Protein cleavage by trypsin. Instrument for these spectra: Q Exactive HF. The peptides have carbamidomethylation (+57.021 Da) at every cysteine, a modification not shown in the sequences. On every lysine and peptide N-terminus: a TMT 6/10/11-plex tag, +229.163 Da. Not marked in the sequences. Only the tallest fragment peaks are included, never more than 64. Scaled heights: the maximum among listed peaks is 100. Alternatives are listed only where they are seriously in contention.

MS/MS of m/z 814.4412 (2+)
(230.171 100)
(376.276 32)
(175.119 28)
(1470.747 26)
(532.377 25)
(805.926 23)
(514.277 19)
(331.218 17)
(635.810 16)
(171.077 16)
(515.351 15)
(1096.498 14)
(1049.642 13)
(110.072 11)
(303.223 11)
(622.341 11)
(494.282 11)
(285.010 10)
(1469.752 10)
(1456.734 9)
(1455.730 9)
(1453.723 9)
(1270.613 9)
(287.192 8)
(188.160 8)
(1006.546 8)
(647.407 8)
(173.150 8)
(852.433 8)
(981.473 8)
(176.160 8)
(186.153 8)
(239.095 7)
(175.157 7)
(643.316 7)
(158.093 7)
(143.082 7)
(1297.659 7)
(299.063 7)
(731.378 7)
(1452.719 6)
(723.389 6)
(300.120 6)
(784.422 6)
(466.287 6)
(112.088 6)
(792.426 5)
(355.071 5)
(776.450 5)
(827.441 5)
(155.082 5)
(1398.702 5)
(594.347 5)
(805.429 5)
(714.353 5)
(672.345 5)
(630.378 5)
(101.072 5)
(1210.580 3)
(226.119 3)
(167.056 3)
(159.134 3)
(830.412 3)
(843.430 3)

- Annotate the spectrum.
    376.276 y1
  532.377 y2
  647.407 y3
  776.450 y4
  1006.546 y6
  1297.659 y8
  331.218 b1
  494.282 b2
  622.341 b3
  723.389 b4
  852.433 b5
  981.473 b6
  1096.498 b7
  515.351 y2-NH3
  630.378 y3-NH3
  303.223 a1
  466.287 a2
  594.347 a3
  805.429 precursor-H2O++
  805.926 precursor-NH3++
  101.072 Q immonium
  112.088 R-NH3 immonium
  230.171 intact tag

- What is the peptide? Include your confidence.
  TYQTEEDRK, probability 99%

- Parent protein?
  Myosin-2 (Myh2, G3UW82), residues 1858 to 1866 (shared; other genes: 5).

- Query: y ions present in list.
  y1, y2, y3, y4, y6 and y8.

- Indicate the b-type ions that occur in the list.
  b1, b2, b3, b4, b5, b6 and b7.